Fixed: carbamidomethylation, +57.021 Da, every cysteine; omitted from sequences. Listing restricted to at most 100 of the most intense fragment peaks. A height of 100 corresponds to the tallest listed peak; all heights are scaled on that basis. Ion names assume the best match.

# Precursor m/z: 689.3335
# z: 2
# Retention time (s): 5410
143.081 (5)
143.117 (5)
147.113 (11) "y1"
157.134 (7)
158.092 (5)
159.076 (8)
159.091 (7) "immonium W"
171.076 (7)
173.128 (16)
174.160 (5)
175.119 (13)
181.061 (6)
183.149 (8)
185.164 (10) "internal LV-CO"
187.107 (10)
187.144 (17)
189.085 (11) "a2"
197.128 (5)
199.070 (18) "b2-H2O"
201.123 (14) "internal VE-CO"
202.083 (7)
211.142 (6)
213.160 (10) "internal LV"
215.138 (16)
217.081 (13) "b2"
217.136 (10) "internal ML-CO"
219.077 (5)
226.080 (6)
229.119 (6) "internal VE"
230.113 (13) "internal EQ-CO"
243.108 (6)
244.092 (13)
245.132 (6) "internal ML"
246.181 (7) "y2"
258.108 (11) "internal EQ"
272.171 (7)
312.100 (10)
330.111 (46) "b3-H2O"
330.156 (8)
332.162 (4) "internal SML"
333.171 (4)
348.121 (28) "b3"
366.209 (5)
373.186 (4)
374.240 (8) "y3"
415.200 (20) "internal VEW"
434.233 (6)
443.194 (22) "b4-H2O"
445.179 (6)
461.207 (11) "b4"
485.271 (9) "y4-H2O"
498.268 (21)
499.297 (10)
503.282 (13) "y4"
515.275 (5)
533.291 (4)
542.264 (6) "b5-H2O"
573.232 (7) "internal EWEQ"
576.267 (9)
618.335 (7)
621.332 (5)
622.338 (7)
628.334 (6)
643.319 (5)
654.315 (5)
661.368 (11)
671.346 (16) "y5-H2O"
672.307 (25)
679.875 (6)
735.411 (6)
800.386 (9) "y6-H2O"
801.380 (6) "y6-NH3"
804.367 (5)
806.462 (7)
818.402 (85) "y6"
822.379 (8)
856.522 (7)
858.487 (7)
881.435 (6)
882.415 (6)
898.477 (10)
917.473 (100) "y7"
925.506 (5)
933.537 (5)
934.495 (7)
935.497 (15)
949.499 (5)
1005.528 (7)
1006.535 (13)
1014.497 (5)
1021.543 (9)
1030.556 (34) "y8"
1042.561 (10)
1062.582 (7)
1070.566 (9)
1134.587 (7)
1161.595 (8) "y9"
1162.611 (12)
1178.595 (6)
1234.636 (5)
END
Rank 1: ESMLVEWEQVK
Est. probability: 0.90
Modified residues: none
Calculated mass: 1376.6646 Da
Explained intensity: 52%
Backbone bonds with an ion: 8 of 10
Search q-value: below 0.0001

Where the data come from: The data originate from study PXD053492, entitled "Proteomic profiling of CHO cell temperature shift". Organism(s): Cricetulus griseus. Conditions of this sample: strain: CHO-K1 (monoclonal antibody producing); material: cells; medium: SFM-II; treatment: 37 °C (no shift). Proteolysis: trypsin. Acquisition details: instrument Orbitrap Eclipse, fragmentation HCD.